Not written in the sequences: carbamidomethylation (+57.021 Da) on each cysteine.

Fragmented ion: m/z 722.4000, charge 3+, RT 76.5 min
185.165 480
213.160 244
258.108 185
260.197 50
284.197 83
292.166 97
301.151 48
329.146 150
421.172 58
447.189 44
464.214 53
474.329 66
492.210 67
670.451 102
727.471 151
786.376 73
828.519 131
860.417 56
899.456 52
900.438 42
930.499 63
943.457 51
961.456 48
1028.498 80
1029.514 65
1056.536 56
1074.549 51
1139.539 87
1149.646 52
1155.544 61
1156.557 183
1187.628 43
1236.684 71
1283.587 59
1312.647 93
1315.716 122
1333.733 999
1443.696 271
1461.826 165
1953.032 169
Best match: LVAADAYKPSGTYTGPVTLIK
Confidence in the match: 99%
Mods: none
Formula: C100H161N23O30
Calculated mass: 2164.1780 Da
Error: +0.1 ppm
Backbone bonds with an ion: 11 of 20
Measured neutral mass: 2164.178 Da
Stretches of unproven order: L1-V2, A4-Y7, G11-Y13, P16-V17, T18-L19, I20-K21
Fragment ions: 185.165 a2+; 213.160 b2+; 258.108 int(AAD); 260.197 y2+; 284.197 b3+; 292.166 int(YK); 329.146 int(AADA); 421.172 int(ADAY); 474.329 y4+; 670.451 y6+; 727.471 y7+; 828.519 y8+; 1056.536 b11-NH3+; 1149.646 y11+; 1236.684 y12+; 1315.716 y13-H2O+; 1333.733 y13+; 1461.826 y14+; 1953.032 y19+

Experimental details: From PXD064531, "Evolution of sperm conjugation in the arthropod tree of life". Sample conditions: organism: Cuerna striata; material: spermatostyles (pooled from several males); extract: SDS-PAGE gel slice, in-gel tryptic digest; fraction: gel slice 2. For digestion, trypsin was used. The data come from Orbitrap Fusion Lumos.